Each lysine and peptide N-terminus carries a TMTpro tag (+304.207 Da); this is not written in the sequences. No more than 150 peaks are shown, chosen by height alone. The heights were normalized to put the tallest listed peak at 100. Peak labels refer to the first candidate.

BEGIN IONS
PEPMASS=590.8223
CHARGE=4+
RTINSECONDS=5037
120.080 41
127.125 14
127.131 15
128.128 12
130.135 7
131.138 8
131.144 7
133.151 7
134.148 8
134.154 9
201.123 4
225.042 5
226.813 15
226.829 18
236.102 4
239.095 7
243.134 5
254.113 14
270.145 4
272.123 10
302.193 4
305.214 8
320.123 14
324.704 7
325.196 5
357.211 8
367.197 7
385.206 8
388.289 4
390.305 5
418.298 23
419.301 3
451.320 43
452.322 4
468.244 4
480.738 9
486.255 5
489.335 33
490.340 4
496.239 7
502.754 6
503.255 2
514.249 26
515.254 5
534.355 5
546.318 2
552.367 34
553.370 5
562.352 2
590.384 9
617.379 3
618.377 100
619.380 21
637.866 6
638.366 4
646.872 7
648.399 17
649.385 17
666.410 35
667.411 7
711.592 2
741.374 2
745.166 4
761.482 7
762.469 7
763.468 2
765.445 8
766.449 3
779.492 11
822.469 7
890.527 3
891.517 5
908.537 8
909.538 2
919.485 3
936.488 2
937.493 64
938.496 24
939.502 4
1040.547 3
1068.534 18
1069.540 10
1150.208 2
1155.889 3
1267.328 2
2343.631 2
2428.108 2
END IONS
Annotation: 618.377 b_3; 937.493 b_6; 451.320 y_1; 120.080 immonium F; 666.410 y_3; 552.367 y_2; 489.335 b_2; 514.249 internal PSSLE; 938.496 b_6 M+1; 418.298 b_1; 619.380 b_3 M+1; 1068.534 b_7; 648.399 y_3-H2O; 649.385 y_3-NH3; 127.131 reporter; 254.113 internal PSS-H2O; 127.125 reporter; 320.123 internal FGD; 128.128 reporter; 779.492 y_4; 272.123 internal PSS; 1069.540 b_7 M+1; 134.154 reporter; 385.206 internal PSSL; 134.148 reporter; 305.214 cleaved tag; 765.445 b_4; 908.537 y_5; 131.138 reporter; 646.872 y_9++; 762.469 y_4-NH3; 822.469 b_5; 133.151 reporter; 130.135 reporter; 761.482 y_4-H2O; 324.704 y_3-H2O++; 131.144 reporter; 667.411 y_3 M+1; 637.866 y_9-H2O++; 553.370 y_2 M+1; 390.305 a_1; 325.196 y_3-NH3++; 534.355 y_2-H2O; 515.254 internal PSSLE M+1; 891.517 y_5-NH3; 243.134 internal LE; 638.366 y_9-H2O++ M+1; 939.502 b_6 M+2; 201.123 internal SL; 452.322 y_1 M+1; 490.340 b_2 M+1; 890.527 y_5-H2O; 919.485 b_6-H2O; 419.301 b_1 M+1; 766.449 b_4 M+1; 763.468 y_4-NH3 M+1; 909.538 y_5 M+1; 546.318 y_7-NH3++
Proposed sequence: LAEFGDMPSSLEINTK (prob. 99%)
Chemical formula: C92[13C]14H172N20[15N]4O33S
Precursor error: +0.4 ppm
Share of listed intensity explained: 84%
Bonds covered: 12 of 15
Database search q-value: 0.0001
Source protein: Pyruvate dehydrogenase E1 component (ace, Q6MQR6)
Position in protein: 430-445
Organism: Bdellovibrio bacteriovorus
Observed mass: 2359.260 Da

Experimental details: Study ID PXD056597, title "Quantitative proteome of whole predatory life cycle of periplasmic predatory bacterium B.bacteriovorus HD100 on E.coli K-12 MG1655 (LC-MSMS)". Sample organism: Bdellovibrio bacteriovorus HD100. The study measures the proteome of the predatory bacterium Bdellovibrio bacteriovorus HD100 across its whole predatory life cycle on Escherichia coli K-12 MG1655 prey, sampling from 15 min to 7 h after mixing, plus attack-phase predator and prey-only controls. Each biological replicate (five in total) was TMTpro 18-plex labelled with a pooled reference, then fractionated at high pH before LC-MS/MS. The sample: strain: HD100 and K-12 MG1655; material: cell pellet; genotype: wild type; medium: Ca/HEPES buffer. The protease used was trypsin. MS used: Orbitrap Fusion Lumos.